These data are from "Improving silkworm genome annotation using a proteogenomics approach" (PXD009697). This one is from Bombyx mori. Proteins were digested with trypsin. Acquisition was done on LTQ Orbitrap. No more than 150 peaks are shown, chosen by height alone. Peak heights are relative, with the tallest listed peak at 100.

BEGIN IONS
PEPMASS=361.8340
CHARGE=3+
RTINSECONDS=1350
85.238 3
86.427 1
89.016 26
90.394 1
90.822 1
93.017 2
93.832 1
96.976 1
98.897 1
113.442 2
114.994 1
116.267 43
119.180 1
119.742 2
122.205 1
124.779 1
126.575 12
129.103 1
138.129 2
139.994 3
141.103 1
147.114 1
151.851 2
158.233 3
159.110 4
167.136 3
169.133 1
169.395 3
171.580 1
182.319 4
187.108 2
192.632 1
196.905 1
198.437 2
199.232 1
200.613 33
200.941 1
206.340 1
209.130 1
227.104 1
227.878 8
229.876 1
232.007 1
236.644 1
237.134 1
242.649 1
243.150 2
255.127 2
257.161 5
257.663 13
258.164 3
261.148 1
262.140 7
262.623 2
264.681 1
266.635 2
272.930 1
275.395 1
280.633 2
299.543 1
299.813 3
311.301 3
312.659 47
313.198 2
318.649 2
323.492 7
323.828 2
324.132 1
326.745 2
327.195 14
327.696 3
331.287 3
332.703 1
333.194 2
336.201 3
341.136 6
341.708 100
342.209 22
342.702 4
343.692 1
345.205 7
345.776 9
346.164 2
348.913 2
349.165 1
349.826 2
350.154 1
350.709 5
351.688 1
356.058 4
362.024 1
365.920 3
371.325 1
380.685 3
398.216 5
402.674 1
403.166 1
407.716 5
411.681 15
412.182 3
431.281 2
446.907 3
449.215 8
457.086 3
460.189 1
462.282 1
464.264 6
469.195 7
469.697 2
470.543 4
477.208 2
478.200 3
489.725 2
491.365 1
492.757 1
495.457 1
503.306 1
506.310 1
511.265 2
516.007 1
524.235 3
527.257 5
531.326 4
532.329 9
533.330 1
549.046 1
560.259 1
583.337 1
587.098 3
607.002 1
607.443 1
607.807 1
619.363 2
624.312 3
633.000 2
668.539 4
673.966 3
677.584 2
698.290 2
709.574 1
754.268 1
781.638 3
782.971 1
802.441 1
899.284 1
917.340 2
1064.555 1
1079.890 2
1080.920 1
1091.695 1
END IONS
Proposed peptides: unknown
Measured neutral mass: 1082.480 Da